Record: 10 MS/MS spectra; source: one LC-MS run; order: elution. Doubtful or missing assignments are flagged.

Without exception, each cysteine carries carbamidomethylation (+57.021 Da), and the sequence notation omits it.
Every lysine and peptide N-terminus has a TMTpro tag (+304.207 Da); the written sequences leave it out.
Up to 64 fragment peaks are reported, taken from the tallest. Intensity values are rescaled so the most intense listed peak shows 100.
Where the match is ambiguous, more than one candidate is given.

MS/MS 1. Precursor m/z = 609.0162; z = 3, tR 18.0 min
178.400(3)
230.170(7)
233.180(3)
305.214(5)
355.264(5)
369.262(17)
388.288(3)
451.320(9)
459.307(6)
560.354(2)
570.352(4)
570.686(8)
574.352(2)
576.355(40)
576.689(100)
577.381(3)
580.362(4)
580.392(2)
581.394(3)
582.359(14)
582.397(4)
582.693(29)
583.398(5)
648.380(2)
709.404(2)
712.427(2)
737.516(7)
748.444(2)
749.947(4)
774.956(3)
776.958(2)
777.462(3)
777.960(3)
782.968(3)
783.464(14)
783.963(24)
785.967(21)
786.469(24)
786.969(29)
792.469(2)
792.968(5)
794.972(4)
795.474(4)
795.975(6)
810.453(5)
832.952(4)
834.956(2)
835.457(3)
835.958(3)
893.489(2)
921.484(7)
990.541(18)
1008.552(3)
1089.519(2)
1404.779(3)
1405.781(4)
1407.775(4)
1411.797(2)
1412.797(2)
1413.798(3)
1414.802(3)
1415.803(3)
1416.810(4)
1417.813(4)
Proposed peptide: KPT(ph)TEEK [0.99]
Identified fragments:
305.214: tag ion
369.262: b1++
451.320: y1
459.307: b3-H3PO4++
574.352: b5-H3PO4++
576.355: p-H3PO4+++
580.362: y2
709.404: y3
737.516: b1
810.453: y4
893.489: y5-H3PO4
990.541: y6-H3PO4

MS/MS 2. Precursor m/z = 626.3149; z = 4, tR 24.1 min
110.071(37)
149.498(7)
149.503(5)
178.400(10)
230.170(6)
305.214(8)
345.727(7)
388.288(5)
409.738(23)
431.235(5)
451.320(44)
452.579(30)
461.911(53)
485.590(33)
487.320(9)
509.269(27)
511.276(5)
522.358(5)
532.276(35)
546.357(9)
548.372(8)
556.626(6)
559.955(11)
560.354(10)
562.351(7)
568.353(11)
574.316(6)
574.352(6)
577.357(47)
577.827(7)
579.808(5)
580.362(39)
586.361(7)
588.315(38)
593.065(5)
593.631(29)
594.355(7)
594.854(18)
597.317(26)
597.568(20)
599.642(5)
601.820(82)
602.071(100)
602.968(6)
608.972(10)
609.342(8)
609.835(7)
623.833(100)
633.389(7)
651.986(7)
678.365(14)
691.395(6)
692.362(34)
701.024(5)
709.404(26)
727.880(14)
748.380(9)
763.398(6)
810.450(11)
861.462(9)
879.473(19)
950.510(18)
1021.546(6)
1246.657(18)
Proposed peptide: RELDVEEAHAAS(ph)TEEK [0.95]; or RELDVEEAHAAST(ph)EEK [0.05]
Identified fragments for the leading candidate:
110.071: immonium H
305.214: tag ion
409.738: b4++
451.320: y1
461.911: b9+++
485.590: b10+++
509.269: b11+++
511.276: y7-H3PO4++
562.351: y2-H2O
580.362: y2
588.315: b7++
601.820: p-H3PO4++++
602.071: p-H3PO4++++ 13C
623.833: b8++
691.395: y3-H2O
692.362: b9++
709.404: y3
727.880: b10++
763.398: b11++
810.450: y4
879.473: y5-H3PO4
950.510: y6-H3PO4
1021.546: y7-H3PO4
1246.657: b8

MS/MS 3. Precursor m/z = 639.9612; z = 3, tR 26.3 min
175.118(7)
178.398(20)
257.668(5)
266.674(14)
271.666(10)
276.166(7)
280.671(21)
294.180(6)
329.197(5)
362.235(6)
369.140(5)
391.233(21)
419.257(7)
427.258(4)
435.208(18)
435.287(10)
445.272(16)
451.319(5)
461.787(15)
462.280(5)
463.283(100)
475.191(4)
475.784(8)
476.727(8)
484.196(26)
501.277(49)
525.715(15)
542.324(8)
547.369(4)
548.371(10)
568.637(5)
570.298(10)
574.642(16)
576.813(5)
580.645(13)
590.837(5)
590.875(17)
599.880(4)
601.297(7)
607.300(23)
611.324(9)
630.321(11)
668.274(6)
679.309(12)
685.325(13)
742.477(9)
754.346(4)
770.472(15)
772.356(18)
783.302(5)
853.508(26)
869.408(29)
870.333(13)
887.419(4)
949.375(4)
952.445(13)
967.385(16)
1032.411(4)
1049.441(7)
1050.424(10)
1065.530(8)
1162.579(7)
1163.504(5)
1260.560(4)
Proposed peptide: GTPPLT(ph)PSDS(ph)PQTR [0.99]
Identified fragments:
175.118: y1
276.166: y2
362.235: b1
435.208: y8-H3PO4++
435.287: a2
445.272: b2-H2O
463.283: b2
475.191: y8-H2O++
484.196: y8++
501.277: y4
525.715: y9-H3PO4++
542.324: b3-H2O
570.298: y5-H3PO4
607.300: p-H3PO4+++
668.274: y5
679.309: y12-H3PO4++
685.325: y6-H3PO4
742.477: a5
770.472: b5
772.356: y7-H3PO4
783.302: y6
853.508: b6-H3PO4
869.408: y8-H3PO4
870.333: y7
949.375: y8-H2O
967.385: y8
1050.424: y9-H3PO4
1163.504: y10-H3PO4
1260.560: y11-H3PO4

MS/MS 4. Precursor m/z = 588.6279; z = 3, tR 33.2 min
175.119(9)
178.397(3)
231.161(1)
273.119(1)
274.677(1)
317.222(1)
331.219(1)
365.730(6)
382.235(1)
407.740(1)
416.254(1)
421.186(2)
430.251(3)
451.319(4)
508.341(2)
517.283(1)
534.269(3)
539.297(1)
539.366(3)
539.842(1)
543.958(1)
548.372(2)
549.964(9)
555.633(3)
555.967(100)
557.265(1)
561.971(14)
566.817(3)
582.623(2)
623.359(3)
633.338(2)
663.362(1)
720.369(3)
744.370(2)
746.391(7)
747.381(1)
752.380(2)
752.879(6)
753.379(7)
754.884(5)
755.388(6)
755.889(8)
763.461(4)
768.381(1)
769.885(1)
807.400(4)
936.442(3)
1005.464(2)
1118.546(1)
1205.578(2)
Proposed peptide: RSLS(ph)ESSVIMDR [0.99]
Identified fragments:
175.119: y1
231.161: b1++
273.119: y2-NH3
274.677: b2++
331.219: b3++
365.730: b4-H3PO4++
421.186: y3
430.251: b5-H3PO4++
517.283: b7-H3PO4++
534.269: y4
555.967: p-H3PO4+++
557.265: b7-H2O++
566.817: b8-H3PO4++
582.623: p-H2O+++
623.359: b9-H3PO4++
633.338: y5
720.369: y6
746.391: b11-H3PO4++
807.400: y7
936.442: y8
1005.464: y9-H3PO4
1118.546: y10-H3PO4
1205.578: y11-H3PO4

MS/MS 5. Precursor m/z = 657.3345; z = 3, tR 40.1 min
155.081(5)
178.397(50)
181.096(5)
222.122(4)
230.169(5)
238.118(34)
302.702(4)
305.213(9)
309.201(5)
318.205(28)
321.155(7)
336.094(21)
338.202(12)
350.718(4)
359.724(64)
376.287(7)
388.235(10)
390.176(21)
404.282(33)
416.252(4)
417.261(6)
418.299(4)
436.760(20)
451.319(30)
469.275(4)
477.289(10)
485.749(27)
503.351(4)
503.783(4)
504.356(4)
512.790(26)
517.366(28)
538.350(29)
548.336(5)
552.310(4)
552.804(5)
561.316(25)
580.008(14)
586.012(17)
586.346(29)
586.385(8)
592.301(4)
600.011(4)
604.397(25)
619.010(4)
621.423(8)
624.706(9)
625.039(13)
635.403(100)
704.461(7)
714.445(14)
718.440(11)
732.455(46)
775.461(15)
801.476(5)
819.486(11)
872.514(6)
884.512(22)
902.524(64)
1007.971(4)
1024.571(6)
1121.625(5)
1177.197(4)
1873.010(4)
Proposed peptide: VLSQST(ph)PGT(ph)PSK [0.95]
Identified fragments:
155.081: int. PG
305.213: tag ion
309.201: y3-H2O++
318.205: y3++
336.094: int. T(ph)PG
359.724: y4-H3PO4++
376.287: a1
388.235: y5-H3PO4++
404.282: b1
436.760: y6-H3PO4++
451.319: y1
485.749: y6++
517.366: b2
538.350: y2
586.385: b3-H2O
604.397: b3
635.403: y3
704.461: a4
714.445: b4-H2O
718.440: y4-H3PO4
732.455: b4
775.461: y5-H3PO4
801.476: b5-H2O
819.486: b5
872.514: y6-H3PO4
902.524: b6-H3PO4

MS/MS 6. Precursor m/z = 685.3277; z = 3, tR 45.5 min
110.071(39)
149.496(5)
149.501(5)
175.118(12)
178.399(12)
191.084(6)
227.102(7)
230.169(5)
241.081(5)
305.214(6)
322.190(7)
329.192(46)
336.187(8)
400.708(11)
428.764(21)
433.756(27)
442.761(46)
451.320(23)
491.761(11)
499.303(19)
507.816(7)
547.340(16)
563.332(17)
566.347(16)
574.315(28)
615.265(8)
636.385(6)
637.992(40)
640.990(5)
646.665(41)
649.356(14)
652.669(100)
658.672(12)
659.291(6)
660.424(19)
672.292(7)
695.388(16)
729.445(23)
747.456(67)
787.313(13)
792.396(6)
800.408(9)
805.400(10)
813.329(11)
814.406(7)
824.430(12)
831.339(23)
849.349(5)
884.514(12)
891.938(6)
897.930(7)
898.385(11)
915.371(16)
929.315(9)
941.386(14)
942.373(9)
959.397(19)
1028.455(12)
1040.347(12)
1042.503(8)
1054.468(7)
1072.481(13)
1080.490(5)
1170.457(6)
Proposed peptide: EILSHLQGDCTS(ph)PGR [0.90]; or EILSHLQGDCT(ph)SPGR [0.05]
Identified fragments for the leading candidate:
110.071: immonium H
175.118: y1
305.214: tag ion
329.192: y3
433.756: b5-H2O++
442.761: b5++
499.303: b6++
547.340: b2
563.332: b7++
649.356: b9++
652.669: p-H3PO4+++
659.291: y6-H3PO4
660.424: b3
729.445: b4-H2O
747.456: b4
814.406: b12-H3PO4++
831.339: y8-H3PO4
884.514: b5
929.315: y8
959.397: y9-H3PO4
1040.347: y9-NH3
1072.481: y10-H3PO4
1170.457: y10

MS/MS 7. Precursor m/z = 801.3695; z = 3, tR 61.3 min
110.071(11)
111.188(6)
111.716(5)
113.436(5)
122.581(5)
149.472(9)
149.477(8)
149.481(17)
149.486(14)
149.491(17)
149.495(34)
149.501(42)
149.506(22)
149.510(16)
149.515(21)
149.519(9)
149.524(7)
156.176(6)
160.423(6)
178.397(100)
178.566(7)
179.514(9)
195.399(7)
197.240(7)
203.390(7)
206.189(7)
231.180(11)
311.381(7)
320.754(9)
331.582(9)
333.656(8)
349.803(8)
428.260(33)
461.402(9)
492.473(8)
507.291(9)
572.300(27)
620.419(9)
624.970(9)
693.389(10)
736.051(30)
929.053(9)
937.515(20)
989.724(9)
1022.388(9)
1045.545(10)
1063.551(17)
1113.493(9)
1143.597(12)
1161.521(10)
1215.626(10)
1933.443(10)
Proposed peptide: AMVSPFHS(ph)PPSTPSS(ph)PGVR [0.50]; or AMVSPFHS(ph)PPST(ph)PSSPGVR [0.15]; or AMVSPFHS(ph)PPSTPS(ph)SPGVR [0.10]; or AMVSPFHS(ph)PPS(ph)TPSSPGVR [0.10]
Identified fragments for the leading candidate:
110.071: immonium H
428.260: y4
507.291: b2
572.300: b8-H3PO4++
693.389: b4
937.515: b6
1063.551: y11-H3PO4
1143.597: b8-H3PO4
1161.521: y11

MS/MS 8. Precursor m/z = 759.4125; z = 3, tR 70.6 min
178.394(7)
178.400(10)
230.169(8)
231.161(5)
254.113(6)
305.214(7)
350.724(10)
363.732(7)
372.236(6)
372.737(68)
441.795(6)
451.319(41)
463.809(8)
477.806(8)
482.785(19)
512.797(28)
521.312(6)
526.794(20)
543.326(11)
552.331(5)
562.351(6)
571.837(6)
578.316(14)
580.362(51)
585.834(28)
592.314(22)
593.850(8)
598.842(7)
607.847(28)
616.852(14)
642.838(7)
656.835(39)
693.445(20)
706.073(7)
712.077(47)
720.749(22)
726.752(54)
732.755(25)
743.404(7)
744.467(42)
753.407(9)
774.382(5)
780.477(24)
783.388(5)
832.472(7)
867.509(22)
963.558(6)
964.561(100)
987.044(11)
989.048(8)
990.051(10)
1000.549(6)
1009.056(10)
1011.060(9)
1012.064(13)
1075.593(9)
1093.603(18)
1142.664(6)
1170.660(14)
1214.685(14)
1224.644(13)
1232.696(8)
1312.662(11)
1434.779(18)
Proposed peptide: RITS(ph)PLMEPSSIEK [0.95]
Identified fragments:
231.161: b1++
305.214: tag ion
372.737: b4-H3PO4++
451.319: y1
477.806: b6-H3PO4++
482.785: y6++
526.794: b6++
543.326: b7-H3PO4++
562.351: y2-H2O
580.362: y2
592.314: b7++
607.847: b8-H3PO4++
656.835: b8++
693.445: y3
726.752: p-H3PO4+++
743.404: b11-H3PO4++
744.467: b4-H3PO4
753.407: p-H2O+++
780.477: y4
783.388: b11-H2O++
867.509: y5
964.561: y6
1075.593: y7-H2O
1093.603: y7
1214.685: b8-H3PO4
1224.644: y8
1312.662: b8
1434.779: y10

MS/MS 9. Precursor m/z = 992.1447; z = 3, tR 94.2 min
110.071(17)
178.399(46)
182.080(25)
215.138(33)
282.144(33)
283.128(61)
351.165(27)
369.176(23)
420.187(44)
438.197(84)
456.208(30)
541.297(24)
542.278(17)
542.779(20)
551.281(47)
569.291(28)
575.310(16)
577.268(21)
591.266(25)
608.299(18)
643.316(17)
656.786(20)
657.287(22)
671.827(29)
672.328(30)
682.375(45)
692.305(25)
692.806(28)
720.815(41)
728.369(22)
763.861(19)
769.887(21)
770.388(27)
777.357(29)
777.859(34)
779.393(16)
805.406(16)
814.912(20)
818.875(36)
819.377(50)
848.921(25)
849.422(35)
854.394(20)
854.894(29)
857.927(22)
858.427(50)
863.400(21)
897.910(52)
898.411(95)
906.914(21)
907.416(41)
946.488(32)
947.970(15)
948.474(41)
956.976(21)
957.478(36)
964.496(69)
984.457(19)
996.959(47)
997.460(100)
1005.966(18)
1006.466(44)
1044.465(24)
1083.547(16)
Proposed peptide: S(ph)NSSGNLHMAGLTASPTPPSSSIITY [0.40]; or SNS(ph)SGNLHMAGLTASPTPPSSSIITY [0.40]; or SNSS(ph)GNLHMAGLTASPTPPSSSIITY [0.20]
Identified fragments for the leading candidate:
110.071: immonium H
182.080: y1
215.138: int. LT
282.144: int. PPS
283.128: y2
369.176: int. PPSS
456.208: int. PPSSS
542.278: b8-H3PO4++
542.779: b8-H3PO4++ 13C
569.291: int. PPSSSI
575.310: b3-H3PO4
591.266: b8++
643.316: b10-H3PO4++
656.786: b9++
657.287: b9++ 13C
671.827: b11-H3PO4++
672.328: b11-H3PO4++ 13C
692.305: b10++
692.806: b10++ 13C
720.815: b11++
728.369: b12-H3PO4++
770.388: y7
777.357: b12++
777.859: b12++ 13C
818.875: b13-H2O++
819.377: b13-H2O++ 13C
854.394: b14-H2O++
854.894: b14-H2O++ 13C
857.927: b15-H3PO4++
863.400: b14++
897.910: b15-H2O++
898.411: b15-H2O++ 13C
906.914: b15++
907.416: b15++ 13C
946.488: b7-H3PO4
956.976: b17-H3PO4++
957.478: b17-H3PO4++ 13C
964.496: y9
996.959: b17-H2O++
997.460: b17-NH3++
1005.966: b17++
1044.465: b7
1083.547: b8-H3PO4

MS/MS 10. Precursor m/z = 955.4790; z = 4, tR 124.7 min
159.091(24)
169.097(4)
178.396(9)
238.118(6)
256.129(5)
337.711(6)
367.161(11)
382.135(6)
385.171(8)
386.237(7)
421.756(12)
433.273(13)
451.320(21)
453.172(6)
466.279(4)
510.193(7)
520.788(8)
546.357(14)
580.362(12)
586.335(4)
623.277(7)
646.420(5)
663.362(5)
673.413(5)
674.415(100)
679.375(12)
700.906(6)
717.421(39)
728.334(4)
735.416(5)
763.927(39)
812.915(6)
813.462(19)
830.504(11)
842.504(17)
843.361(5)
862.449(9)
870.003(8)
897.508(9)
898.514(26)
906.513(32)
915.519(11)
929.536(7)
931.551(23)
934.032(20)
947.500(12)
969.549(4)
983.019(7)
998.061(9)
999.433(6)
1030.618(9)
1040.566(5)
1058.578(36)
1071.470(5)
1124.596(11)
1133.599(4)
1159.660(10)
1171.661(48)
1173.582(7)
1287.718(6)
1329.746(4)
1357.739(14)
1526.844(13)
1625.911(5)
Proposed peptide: QLQPASELWSS(ph)DGAAGLVGS(ph)LQEVTIHEK [0.70]; or QLQPASELWS(ph)SDGAAGLVGS(ph)LQEVTIHEK [0.25]
Identified fragments for the leading candidate:
159.091: immonium W
169.097: int. PA
238.118: int. PAS-H2O
256.129: int. PAS
385.171: int. PASE
433.273: b1
451.320: y1
466.279: y5++
546.357: b2
580.362: y2
646.420: a3
674.415: b3
700.906: y9++
717.421: y3
735.416: y10-H3PO4++
763.927: y11-H3PO4++
812.915: y11++
813.462: y12-H3PO4++
830.504: y4
842.504: b5
862.449: y12++
870.003: y13-H3PO4++
898.514: y14-H3PO4++
929.536: b6
931.551: y5
934.032: y15-H3PO4++
947.500: y14++
969.549: y16-H3PO4++
983.019: y15++
998.061: y17-H3PO4++
1030.618: y6
1040.566: b7-H2O
1058.578: b7
1159.660: y7
1171.661: b8
1287.718: y8
1329.746: a9
1357.739: b9
1526.844: y11-H3PO4
1625.911: y12-H3PO4

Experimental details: In terms of species, the sample is from Homo sapiens. Sample conditions: extract: phosphopeptide enrichment (Fe-NTA). The protease here was trypsin. Mass spectrometer: Orbitrap Fusion Lumos. Fragmentation method: HCD.